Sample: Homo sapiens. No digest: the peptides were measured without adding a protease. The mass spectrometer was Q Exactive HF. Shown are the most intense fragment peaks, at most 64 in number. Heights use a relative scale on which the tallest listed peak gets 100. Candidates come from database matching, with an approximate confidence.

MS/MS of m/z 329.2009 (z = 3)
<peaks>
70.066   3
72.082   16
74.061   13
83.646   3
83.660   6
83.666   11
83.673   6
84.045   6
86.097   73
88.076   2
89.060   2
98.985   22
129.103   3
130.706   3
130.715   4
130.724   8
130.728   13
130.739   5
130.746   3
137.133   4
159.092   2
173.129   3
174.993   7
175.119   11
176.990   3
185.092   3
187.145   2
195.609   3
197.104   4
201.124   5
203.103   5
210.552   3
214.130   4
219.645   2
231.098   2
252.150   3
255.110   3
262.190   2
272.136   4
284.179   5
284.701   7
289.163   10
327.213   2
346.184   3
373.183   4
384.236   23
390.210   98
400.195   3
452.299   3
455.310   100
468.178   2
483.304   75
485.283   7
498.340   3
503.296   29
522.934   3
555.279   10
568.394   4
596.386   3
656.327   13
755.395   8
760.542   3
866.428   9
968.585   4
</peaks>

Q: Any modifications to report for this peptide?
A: None.

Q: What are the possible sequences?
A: GRIGVITNR - 0.99

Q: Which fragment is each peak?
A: 175.119 y1; 289.163 y2; 390.210 y3; 195.609 y3(2+); 503.296 y4; 252.150 y4(2+); 214.130 b2; 327.213 b3; 384.236 b4; 483.304 b5; 596.386 b6; 272.136 y2-NH3; 373.183 y3-NH3; 485.283 y4-H2O; 197.104 b2-NH3; 455.310 a5; 568.394 a6; 72.082 imm. V; 74.061 imm. T; 86.097 imm. L/I

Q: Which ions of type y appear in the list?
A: y1, y2, y3 and y4.

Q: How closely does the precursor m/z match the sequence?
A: The theoretical m/z is 329.2016, which gives an error of -2.0 ppm.

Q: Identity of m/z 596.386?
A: Ion b6 is the peak at m/z 596.386: the first 6 residues (GRIGVI), charge 1+.